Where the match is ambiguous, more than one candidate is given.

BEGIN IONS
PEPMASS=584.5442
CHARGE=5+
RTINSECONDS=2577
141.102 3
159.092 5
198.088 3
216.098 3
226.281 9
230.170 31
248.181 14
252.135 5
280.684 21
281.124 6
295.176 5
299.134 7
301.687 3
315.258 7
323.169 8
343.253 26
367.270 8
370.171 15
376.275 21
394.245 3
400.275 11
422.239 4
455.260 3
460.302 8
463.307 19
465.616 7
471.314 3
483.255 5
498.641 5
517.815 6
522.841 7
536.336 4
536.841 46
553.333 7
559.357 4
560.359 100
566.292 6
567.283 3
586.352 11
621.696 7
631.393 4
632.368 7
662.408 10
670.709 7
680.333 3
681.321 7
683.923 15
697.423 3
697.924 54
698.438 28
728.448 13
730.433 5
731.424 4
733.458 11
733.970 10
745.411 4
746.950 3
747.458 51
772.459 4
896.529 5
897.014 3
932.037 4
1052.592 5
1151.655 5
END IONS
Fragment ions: 198.09 int. TN-18 | 216.10 int. TN | 230.17 whole tag | 252.14 int. PPG | 280.68 y3^2 | 281.12 int. PSN-18 | 299.13 int. PSN | 315.26 a1 | 323.17 int. PPGA | 343.25 b1 | 370.17 int. PSNA | 376.28 y1 | 422.24 int. PPGAV | 463.31 y2 | 483.26 int. PSNAL | 536.84 b6^2 | 560.36 y3 | 631.39 y4 | 662.41 b9^2 | 697.92 b10^2 | 728.45 y5 | 730.43 int. PTSSK(+229.16) | 747.46 b11^2 | 896.53 b14^2 | 932.04 b15^2
Best hit: (+229.16)-LPTSSK(+229.16)PPGAVPSNALTNPAPSK(+229.16)
Probability: 0.99
Modifications: a TMT 6/10/11-plex tag on the N-terminus, a TMT 6/10/11-plex tag on K6 and a TMT 6/10/11-plex tag on K23; Calculated mass: 2917.6845 Da; Precursor error: +0.0 ppm; Bonds covered: 12 of 22; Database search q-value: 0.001; Protein: Mitochondrial antiviral-signaling protein (MAVS, Q7Z434); Species: Homo sapiens; Observed mass: 2917.685 Da

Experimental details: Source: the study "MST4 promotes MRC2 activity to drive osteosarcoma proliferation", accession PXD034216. Source species: Homo sapiens. The study examines how the kinase MST4 drives osteosarcoma cell proliferation. SaOS-2 osteosarcoma cells overexpressing MST4 were compared with empty-vector control cells (three dish replicates each) by TMT-labelled quantitative proteomics, with follow-up PRM validation and siRNA knockdown of candidate proteins. The sample: strain: SaOS-2; material: osteosarcoma cells; tmt mix: MST4 overexpression and empty vector control, three replicates each. The digest was prepared with trypsin. For these measurements the instrument was Orbitrap Fusion and fragmentation was done by HCD.